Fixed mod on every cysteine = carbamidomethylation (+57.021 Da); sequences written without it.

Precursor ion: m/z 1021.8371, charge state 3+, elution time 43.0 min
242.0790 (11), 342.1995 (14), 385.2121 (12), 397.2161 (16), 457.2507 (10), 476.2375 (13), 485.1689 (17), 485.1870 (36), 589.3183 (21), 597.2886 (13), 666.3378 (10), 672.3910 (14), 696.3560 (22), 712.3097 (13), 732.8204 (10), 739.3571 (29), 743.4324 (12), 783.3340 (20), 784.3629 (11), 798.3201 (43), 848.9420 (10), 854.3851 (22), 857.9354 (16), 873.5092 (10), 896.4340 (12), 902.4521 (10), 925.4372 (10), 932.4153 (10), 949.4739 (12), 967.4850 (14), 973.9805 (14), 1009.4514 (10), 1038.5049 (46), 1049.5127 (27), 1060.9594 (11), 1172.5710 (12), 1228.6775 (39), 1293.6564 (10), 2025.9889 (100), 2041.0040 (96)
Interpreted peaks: y4 = 476.2375, y5 +I = 589.3183, y12 = 1228.6775, y19 = 2025.9889, b7 = 696.3560, b9 +EA = 896.4340, b11 +AA = 1038.5049, y9-H2O^2 = 457.2507, internal-EPEE = 485.1870, internal-PADLEA = 597.2886
Call: ALDPADLEAAAPSEPEEEPISASLAIDDVK [0.90]
Modified residues: none | Theoretical neutral mass: 3062.4819 Da | Error: +2.5 ppm | Explained intensity: 37% | Cleavages seen: 6 of 29 | From protein: Flagellar biosynthesis protein FlhA (flhA, Q03845) | Residues: 341-370 | Observed mass: 3062.489 Da | Order not fixed by the main ion series: A1-L7, E8-A9, P12-E18, P19-A25, D27-K30

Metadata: The sample was prepared from Caulobacter vibrioides NA1000. Recorded for this sample: strain: NA1000; material: whole cells. Proteins were proteolysed with trypsin. The instrument was timsTOF Pro.